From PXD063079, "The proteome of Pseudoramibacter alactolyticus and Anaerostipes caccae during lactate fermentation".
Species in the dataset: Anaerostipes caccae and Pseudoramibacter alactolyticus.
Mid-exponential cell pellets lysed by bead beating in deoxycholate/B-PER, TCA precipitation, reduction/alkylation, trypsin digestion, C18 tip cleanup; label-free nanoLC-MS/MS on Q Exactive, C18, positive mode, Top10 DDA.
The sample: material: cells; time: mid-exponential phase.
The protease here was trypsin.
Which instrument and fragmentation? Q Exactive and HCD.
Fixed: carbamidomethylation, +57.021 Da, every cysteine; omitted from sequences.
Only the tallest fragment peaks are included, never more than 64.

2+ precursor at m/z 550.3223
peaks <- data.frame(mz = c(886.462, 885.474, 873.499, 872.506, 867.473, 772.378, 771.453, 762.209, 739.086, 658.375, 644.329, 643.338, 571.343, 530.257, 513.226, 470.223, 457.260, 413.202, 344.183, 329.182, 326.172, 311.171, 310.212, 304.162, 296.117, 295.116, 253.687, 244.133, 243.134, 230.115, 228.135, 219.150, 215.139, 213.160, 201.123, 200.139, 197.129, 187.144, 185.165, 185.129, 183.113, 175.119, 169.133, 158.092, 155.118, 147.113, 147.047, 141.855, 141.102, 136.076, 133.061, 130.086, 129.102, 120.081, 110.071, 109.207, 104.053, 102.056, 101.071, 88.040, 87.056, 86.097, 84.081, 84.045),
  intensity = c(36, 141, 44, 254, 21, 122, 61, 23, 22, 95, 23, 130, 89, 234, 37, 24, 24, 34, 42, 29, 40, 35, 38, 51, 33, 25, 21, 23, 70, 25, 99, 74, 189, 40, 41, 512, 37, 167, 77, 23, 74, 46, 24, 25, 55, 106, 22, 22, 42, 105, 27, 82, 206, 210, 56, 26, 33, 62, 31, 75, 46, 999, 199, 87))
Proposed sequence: NITLSPDLVK [confident, 99%]
PTMs: none
Mass error: +1.4 ppm
Bonds covered: 5 of 9
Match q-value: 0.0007
Protein's organism: Anaerostipes caccae
Observed mass: 1098.630 Da
Residues the ladder does not order: N1-I2, P6-V9
Fragment matches: imm K-17 = 84.081, imm L/I = 86.097, a1 = 87.056, imm D = 88.040, y1-18 = 129.102, y1-17 = 130.086, y1 = 147.113, int. LS-18 = 183.113, int. LV-28 = 185.165, int. IT-28 = 187.144, int. IT-18 = 197.129, a2 = 200.139, int. LS = 201.123, int. LV = 213.160, int. IT = 215.139, b2 = 228.135, b3-18 = 311.171, int. PDL = 326.172, b3 = 329.182, int. LSPD = 413.202, y4-17 = 457.260, y5 = 571.343, y6 = 658.375, y7 = 771.453, y8 = 872.506